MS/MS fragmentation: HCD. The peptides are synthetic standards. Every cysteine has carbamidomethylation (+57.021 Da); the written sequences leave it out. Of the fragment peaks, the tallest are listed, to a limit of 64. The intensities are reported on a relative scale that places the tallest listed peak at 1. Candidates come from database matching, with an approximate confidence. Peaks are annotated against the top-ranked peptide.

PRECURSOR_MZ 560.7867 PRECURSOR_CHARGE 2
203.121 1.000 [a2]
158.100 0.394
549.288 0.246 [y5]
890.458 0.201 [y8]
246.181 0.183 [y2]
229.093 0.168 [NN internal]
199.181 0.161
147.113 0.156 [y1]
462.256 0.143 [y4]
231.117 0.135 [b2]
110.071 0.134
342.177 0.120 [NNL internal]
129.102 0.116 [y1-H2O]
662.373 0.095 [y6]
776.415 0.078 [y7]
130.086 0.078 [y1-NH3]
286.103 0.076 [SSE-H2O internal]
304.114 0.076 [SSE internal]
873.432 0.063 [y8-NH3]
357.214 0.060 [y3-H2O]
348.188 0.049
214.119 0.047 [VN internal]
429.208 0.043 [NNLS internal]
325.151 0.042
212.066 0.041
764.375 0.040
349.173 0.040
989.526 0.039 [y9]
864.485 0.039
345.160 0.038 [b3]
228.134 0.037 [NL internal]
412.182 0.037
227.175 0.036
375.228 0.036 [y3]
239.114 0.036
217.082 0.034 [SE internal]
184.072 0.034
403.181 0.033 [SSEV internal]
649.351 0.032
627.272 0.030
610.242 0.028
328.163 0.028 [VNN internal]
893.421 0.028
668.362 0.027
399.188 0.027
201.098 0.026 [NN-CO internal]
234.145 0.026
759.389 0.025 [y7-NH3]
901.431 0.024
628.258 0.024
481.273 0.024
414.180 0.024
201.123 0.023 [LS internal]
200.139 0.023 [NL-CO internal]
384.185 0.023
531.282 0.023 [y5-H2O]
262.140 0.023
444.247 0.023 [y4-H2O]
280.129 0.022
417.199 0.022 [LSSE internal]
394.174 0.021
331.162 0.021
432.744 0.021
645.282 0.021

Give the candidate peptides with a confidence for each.
MVNNLSSEVK
Est. probability: 99%

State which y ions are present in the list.
y1, y2, y3, y4, y5, y6, y7, y8 and y9.

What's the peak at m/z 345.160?
That's b3 at m/z 345.160, in other words the first 3 residues (MVN), charge 1+.